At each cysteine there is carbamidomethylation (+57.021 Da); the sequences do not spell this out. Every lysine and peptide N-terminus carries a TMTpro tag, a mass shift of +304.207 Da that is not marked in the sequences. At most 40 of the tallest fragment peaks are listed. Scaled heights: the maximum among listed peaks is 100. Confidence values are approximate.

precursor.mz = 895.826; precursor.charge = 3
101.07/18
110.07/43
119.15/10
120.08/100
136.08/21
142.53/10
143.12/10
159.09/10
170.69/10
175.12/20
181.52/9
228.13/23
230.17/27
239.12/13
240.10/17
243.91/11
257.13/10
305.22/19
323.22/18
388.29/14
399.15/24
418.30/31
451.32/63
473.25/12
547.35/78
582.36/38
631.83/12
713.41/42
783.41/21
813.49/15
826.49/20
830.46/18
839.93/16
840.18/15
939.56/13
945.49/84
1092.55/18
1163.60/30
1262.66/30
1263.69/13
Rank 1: LEPGEDFAVVQQEIIMMK (prob. 0.99)
Elemental formula: C108[13C]14H199N23[15N]4O35S2 | Theoretical neutral mass: 2684.4414 Da | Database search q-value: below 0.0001
Marked peaks: Q immonium at 101.07, F immonium at 120.08, int(VQ) at 228.13, int(QQ) at 257.13, tag ion at 305.22, int(PGED) at 399.15, b1 at 418.30, y1 at 451.32, b2 at 547.35, y2 at 582.36, y3 at 713.41, y4 at 826.49, b5 at 830.46, y5 at 939.56, b6 at 945.49, b7 at 1092.55, b8 at 1163.60, b9 at 1262.66

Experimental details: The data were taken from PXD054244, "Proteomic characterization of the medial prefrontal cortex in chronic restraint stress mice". Taxonomy: Mus musculus. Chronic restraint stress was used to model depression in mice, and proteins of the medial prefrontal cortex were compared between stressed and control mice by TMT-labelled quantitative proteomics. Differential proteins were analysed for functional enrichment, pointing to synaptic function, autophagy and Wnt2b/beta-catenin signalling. Recorded for this sample: material: medial prefrontal cortex. Proteins were proteolysed with trypsin. Instrument | Orbitrap Fusion Lumos.